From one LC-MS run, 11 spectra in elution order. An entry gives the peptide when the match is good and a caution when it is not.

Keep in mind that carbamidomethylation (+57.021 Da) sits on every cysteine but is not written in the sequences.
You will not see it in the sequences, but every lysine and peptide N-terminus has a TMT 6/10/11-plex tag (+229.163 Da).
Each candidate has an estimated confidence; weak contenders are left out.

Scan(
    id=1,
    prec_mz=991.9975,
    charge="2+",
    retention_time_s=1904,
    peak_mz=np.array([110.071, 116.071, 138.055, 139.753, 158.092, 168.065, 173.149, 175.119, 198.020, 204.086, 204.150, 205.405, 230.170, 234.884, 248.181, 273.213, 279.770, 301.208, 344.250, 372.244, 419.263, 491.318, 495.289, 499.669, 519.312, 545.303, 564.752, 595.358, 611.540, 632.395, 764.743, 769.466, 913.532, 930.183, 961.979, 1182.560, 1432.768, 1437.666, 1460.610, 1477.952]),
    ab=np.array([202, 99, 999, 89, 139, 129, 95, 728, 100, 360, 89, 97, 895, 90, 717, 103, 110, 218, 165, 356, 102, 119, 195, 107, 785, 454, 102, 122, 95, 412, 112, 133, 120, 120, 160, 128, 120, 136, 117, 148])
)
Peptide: AAFLHQQCHDQLER via the M+1 peak - 99%
Matched intensity: 48%
Backbone bonds with an ion: 6 of 13
Measured neutral mass: 1981.980 Da (M+1 peak)
Peak annotations:
110.071	imm H
158.092	y1-17
175.119	y1
230.170	cleaved tag
273.213	a1
301.208	b1
344.250	a2
372.244	b2
491.318	a3
519.312	b3
545.303	y4
632.395	b4

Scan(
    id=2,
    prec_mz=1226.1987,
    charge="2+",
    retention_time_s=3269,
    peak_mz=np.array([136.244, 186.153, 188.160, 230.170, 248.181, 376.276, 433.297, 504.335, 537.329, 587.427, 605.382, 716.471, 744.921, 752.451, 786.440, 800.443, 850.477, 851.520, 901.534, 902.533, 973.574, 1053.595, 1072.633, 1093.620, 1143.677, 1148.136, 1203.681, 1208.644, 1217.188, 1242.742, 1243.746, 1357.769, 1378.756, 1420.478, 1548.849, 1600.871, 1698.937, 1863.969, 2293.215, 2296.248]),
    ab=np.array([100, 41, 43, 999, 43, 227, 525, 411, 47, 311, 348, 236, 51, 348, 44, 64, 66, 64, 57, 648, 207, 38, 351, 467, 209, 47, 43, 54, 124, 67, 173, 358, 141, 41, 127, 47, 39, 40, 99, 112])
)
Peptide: KEADAVAVDGGQVFTAGK via the M+1 peak - 99%
Matched intensity: 88%
Backbone bonds with an ion: 14 of 17
Measured neutral mass: 2450.383 Da (M+1 peak)
Peak annotations:
230.170	cleaved tag
376.276	y1
433.297	y2
504.335	y3
587.427	b1
605.382	y4
716.471	b2
752.451	y5
800.443	b12^2
851.520	y6
902.533	b4
973.574	b5
1072.633	b6
1093.620	y9
1143.677	b7
1208.644	y10
1217.188	precursor-17^2
1242.742	b8
1243.746	b8+i
1357.769	b9
1378.756	y12
1548.849	y14
1698.937	b13
1863.969	y17

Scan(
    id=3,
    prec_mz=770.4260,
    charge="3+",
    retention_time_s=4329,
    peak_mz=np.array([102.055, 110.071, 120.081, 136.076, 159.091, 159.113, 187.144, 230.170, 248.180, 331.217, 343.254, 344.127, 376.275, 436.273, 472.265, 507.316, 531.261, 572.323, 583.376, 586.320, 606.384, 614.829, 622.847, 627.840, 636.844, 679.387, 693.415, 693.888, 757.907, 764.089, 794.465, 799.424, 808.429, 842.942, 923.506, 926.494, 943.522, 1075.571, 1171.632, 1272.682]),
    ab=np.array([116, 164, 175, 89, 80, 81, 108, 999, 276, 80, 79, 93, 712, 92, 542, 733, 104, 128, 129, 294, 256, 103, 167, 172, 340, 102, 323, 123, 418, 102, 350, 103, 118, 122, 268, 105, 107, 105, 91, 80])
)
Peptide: TIRPMDVETIETSVMK via the M+1 peak - 99%
Matched intensity: 77%
Backbone bonds with an ion: 10 of 15
Measured neutral mass: 2308.256 Da (M+1 peak)
Peak annotations:
102.055	imm E
230.170	cleaved tag
331.217	b1
344.127	internal-PMD
376.275	y1
472.265	b6^2
507.316	y2
583.376	b3-17
586.320	b8^2
606.384	y3
627.840	b9-18^2
636.844	b9^2
693.415	y4
757.907	b11^2
764.089	precursor-18^3
794.465	y5
799.424	b12-18^2
808.429	b12^2
842.942	b13-18^2
923.506	y6
926.494	b6-17
943.522	b6
1171.632	b8
1272.682	b9

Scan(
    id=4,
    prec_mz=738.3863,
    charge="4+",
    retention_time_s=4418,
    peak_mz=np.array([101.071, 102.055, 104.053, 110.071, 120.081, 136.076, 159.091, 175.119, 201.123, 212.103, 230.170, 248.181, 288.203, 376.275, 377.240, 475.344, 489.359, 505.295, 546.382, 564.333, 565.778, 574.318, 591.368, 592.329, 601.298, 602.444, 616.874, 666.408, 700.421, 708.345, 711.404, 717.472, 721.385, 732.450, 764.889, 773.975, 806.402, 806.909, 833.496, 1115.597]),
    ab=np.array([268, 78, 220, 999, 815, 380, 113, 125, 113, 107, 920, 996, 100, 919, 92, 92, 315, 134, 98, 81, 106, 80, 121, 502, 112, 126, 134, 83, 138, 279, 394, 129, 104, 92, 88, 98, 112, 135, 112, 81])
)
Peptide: VFSSMPDHAVDLTQ[Deamidated]STAVTNELK via the M+1 peak - 55%; VFSSMPDHAVDLTQSTAVTNELK via the M+2 peak - 25%; something else - 20%
Measured neutral mass: 2949.516 Da (M+1 peak)
Peak annotations, assuming the first:
102.055	imm E
104.053	imm M
110.071	imm H
120.081	imm F
201.123	internal-VT
230.170	cleaved tag
376.275	y1
489.359	y2
565.778	b8^2
601.298	b9^2
708.345	b11^2
732.450	y4
764.889	b12^2
806.402	b13-18^2
806.909	b13-18^2+i
833.496	y5

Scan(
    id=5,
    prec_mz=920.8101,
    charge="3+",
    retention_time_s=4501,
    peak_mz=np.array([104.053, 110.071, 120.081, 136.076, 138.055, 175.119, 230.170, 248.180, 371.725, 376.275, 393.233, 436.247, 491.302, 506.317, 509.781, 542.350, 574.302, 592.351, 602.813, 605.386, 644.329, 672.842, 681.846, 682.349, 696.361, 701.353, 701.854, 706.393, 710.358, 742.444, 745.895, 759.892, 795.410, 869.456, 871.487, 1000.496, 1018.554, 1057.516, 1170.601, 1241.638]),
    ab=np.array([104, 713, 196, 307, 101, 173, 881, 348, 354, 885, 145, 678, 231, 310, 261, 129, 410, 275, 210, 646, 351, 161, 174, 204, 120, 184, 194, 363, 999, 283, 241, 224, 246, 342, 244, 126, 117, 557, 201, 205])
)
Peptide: YLVHEFEGTGGVALGMYNTDK via the M+1 peak - 99%
Matched intensity: 91%
Backbone bonds with an ion: 19 of 20
Measured neutral mass: 2759.408 Da (M+1 peak)
Peak annotations:
104.053	imm M
110.071	imm H
120.081	imm F
136.076	imm Y
230.170	cleaved tag
371.725	b4^2
376.275	y1
393.233	b1
436.247	b5^2
491.302	y2
506.317	b2
509.781	b6^2
574.302	b7^2
592.351	y3
602.813	b8^2
605.386	b3
644.329	b9-18^2
672.842	b10-18^2
681.846	b10^2
682.349	b10^2+i
701.353	b11-18^2
701.854	b11-18^2+i
706.393	y4
710.358	b11^2
742.444	b4
759.892	b12^2
795.410	b13^2
869.456	y5
871.487	b5
1000.496	y6
1018.554	b6
1057.516	y7
1170.601	y8
1241.638	y9

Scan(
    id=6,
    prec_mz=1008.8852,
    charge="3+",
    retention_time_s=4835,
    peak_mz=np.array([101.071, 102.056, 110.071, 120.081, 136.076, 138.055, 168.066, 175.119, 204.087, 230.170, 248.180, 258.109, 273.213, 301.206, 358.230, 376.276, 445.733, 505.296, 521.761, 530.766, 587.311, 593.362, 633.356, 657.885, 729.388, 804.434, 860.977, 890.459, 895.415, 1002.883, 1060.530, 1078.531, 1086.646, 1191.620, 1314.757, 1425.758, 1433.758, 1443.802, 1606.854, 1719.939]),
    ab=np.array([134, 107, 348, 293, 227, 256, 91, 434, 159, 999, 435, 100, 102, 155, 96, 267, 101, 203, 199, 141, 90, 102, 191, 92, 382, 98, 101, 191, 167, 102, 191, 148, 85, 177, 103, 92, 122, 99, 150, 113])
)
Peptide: AGFQQETSLILYEEVKPNLTER via the M+1 peak - 99%
Matched intensity: 65%
Backbone bonds with an ion: 15 of 21
Measured neutral mass: 3023.634 Da (M+1 peak)
Peak annotations:
101.071	imm Q
102.056	imm E
120.081	imm F
136.076	imm Y
175.119	y1
230.170	cleaved tag
258.109	internal-QE
273.213	a1
301.206	b1
358.230	b2
505.296	b3
593.362	y8^2
633.356	b4
657.885	y9^2
729.388	y6
890.459	b6
1002.883	precursor-17^3
1060.530	b8-18
1078.531	b8
1086.646	y7
1191.620	b9
1314.757	y9
1443.802	y10
1606.854	y11
1719.939	y12

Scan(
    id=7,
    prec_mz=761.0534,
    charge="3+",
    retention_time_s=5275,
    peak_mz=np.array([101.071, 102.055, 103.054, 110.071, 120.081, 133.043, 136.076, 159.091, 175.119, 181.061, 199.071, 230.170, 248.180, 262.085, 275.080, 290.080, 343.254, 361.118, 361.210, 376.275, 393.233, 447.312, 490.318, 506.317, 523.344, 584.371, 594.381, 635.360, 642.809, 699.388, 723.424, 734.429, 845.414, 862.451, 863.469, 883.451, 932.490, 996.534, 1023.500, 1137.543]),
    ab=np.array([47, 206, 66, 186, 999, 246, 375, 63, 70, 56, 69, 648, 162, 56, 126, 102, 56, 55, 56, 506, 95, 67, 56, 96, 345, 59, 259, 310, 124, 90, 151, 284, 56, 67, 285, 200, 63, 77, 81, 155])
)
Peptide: YIEVECNFLCEAFK via the M+1 peak - 99%
Matched intensity: 80%
Backbone bonds with an ion: 13 of 13
Measured neutral mass: 2280.138 Da (M+1 peak)
Peak annotations:
102.055	imm E
120.081	imm F
133.043	imm C(cam)
136.076	imm Y
230.170	cleaved tag
262.085	internal-EC-28
275.080	internal-CN
290.080	internal-EC
361.118	internal-CEA
376.275	y1
393.233	b1
506.317	b2
523.344	y2
594.381	y3
635.360	b3
723.424	y4
734.429	b4
863.469	b5
883.451	y5
996.534	y6
1023.500	b6
1137.543	b7

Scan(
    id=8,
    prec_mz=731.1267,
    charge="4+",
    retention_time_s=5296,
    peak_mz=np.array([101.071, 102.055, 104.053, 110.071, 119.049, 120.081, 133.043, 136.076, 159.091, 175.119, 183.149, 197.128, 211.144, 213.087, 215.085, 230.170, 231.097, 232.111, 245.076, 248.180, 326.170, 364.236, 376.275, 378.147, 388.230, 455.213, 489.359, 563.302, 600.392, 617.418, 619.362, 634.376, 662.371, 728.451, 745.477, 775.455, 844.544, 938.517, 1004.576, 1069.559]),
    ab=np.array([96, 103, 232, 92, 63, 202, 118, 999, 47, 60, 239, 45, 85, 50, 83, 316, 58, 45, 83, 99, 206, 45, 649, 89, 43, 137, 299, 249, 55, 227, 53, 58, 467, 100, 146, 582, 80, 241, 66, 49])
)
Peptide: GFEVLYMTEPIDEYCVQQLK via the M+1 peak - 99%
Matched intensity: 89%
Backbone bonds with an ion: 11 of 19
Measured neutral mass: 2920.478 Da (M+1 peak)
Peak annotations:
101.071	imm Q
102.055	imm E
104.053	imm M
120.081	imm F
133.043	imm C(cam)
136.076	imm Y
183.149	internal-PI-28
211.144	internal-PI
213.087	internal-TE-18
230.170	cleaved tag
231.097	internal-TE
245.076	internal-DE
326.170	internal-PID
376.275	y1
455.213	internal-EPID
489.359	y2
563.302	b3
600.392	y3-17
617.418	y3
634.376	a4
662.371	b4
728.451	y4-17
745.477	y4
775.455	b5
844.544	y5
938.517	b6
1004.576	y6
1069.559	b7

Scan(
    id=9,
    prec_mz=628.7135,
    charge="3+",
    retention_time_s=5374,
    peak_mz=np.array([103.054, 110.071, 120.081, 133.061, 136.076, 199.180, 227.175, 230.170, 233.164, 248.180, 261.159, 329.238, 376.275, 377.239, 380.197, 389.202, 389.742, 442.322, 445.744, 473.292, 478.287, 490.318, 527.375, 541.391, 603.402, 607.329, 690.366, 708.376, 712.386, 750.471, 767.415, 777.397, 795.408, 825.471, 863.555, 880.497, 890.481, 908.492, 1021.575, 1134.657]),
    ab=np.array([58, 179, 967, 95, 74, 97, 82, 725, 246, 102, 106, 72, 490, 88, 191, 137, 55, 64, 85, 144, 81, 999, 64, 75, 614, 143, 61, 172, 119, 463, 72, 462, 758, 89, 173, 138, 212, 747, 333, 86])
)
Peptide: FTETSIILFLNK - 99%
Matched intensity: 85%
Backbone bonds with an ion: 11 of 11
Measured neutral mass: 1883.119 Da
Peak annotations:
120.081	imm F
199.180	internal-II-28
227.175	internal-II
230.170	cleaved tag
233.164	internal-LF-28
261.159	internal-LF
376.275	y1
377.239	b1
473.292	y2-17
478.287	b2
490.318	y2
603.402	y3
607.329	b3
690.366	b4-18
708.376	b4
750.471	y4
767.415	a5
777.397	b5-18
795.408	b5
863.555	y5
880.497	a6
890.481	b6-18
908.492	b6
1021.575	b7
1134.657	b8

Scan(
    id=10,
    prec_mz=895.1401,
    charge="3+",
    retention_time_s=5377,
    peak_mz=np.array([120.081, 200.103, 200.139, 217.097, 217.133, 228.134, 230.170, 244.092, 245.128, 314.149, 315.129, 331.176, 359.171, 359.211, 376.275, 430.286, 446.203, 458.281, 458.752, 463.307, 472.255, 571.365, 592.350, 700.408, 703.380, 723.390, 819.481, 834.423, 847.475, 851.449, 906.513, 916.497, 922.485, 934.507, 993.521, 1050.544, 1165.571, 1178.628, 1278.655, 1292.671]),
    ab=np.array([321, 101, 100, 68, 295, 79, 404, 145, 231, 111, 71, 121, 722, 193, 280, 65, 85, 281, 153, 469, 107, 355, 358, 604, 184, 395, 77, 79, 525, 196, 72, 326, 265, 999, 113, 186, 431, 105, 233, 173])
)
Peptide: EVIEFSPFNILN[Deamidated]GAAQMESK - 90%
Matched intensity: 94%
Backbone bonds with an ion: 18 of 19
Measured neutral mass: 2682.398 Da
Peak annotations:
120.081	imm F
200.103	internal-AQ
200.139	internal-NI-28
217.133	internal-PF-28
228.134	internal-NI
230.170	cleaved tag
244.092	internal-N[Deamidated]GA
245.128	internal-PF
315.129	internal-N[Deamidated]GAA
359.171	internal-PFN
359.211	b1
376.275	y1
430.286	a2
446.203	internal-SPFN
458.281	b2
463.307	y2
472.255	internal-PFNI
571.365	b3
592.350	y3
700.408	b4
723.390	y4
819.481	a5
834.423	y5-17
847.475	b5
851.449	y5
906.513	a6
916.497	b6-18
922.485	y6
934.507	b6
993.521	y7
1050.544	y8
1165.571	y9
1178.628	b8
1278.655	y10
1292.671	b9

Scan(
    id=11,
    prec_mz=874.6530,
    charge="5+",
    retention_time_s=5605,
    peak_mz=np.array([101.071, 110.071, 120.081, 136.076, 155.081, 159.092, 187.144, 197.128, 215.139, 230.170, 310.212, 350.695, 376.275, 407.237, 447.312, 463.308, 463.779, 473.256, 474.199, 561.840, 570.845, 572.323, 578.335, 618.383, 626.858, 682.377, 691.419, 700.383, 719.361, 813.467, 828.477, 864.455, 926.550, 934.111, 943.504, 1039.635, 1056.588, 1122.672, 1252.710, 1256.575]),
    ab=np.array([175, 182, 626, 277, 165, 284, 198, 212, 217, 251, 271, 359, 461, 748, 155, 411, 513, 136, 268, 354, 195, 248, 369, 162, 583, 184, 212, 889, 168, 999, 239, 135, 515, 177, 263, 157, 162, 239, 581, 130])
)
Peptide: EGGVQLLLTIVDTPGFGDAVDNSNCWQPVIDHIDSK via the M+1 peak - 80%; something else - 20%
Measured neutral mass: 4368.229 Da (M+1 peak)
Peak annotations:
101.071	imm Q
110.071	imm H
120.081	imm F
155.081	internal-PG
159.092	imm W
187.144	internal-LT-28
197.128	internal-PV
215.139	internal-LT
230.170	cleaved tag
310.212	internal-PVI
376.275	y1
463.308	y2
473.256	b3
474.199	internal-PGFGD
572.323	b4
578.335	y3
626.858	y9^2
682.377	b5-18
691.419	y4
700.383	b5
813.467	b6
828.477	y5
926.550	b7
934.111	y23^3
943.504	y6
1039.635	b8
1056.588	y7
1122.672	b9-18
1252.710	y9

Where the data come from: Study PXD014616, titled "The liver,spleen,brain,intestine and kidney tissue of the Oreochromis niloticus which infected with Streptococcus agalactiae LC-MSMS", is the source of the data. The sample derives from Oreochromis niloticus niloticus. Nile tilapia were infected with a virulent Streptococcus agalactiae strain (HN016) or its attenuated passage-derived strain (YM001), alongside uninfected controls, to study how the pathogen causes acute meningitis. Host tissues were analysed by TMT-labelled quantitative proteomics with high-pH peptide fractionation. Conditions of this sample: fraction: 10. The peptides come from proteins digested with trypsin. Instrument and fragmentation method: Q Exactive, HCD.